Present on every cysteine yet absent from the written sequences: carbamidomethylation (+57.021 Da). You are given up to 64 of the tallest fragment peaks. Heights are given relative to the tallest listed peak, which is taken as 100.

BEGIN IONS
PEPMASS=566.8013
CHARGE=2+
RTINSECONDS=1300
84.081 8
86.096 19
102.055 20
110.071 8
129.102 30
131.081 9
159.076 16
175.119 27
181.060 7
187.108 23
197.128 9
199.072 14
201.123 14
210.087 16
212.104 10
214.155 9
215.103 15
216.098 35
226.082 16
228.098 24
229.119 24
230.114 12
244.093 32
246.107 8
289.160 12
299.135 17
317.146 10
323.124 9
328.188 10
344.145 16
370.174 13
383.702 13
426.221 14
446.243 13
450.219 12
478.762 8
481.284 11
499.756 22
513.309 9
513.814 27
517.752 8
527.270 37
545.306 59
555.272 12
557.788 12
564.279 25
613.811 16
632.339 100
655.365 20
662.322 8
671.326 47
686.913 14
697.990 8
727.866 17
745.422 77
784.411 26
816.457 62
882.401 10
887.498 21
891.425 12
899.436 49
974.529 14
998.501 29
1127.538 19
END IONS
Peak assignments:
175.119 y1 +R
545.306 y5
632.339 y6 +S
745.422 y7 +L
816.457 y8 +A
887.498 y9 +A
974.529 y10 +S
159.076 b2 +AS
246.107 b3 +S
317.146 b4 +A
478.762 y10-H2O 2+
228.098 b3-H2O
299.135 b4-H2O
370.174 b5-H2O
131.081 a2
557.788 precursor-H2O 2+
212.104 int(SAA-H2O)
230.114 int(SAA)
86.096 immonium L/I
Peptide candidates:
* ASSAALSPSVSR: firm, 99%
Chemical formula: C46H81N15O18 | Calculated mass: 1131.5884 Da | Precursor error: -0.3 ppm | Intensity explained: 39% | Cleavages seen: 7 of 11 | Protein match: Cleavage and polyadenylation specificity factor subunit 2 (TGME49_219440, S8FZG0) | Measured neutral mass: 1131.588 Da
Another precursor seems to contribute: NEIDVEVDEKTHNR, 3+, precursor 566.61. Ions: b2 244.093, y2 289.160, y3 426.221, y4 527.270, y5 655.365, y6 784.411, y7 899.436, y8 998.501, y9 1127.538

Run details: The sample comes from Toxoplasma gondii ME49. Conditions of this sample: strain: ME49; extract: in-gel tryptic digest. Proteolytic enzyme: trypsin. MS used: Orbitrap Eclipse.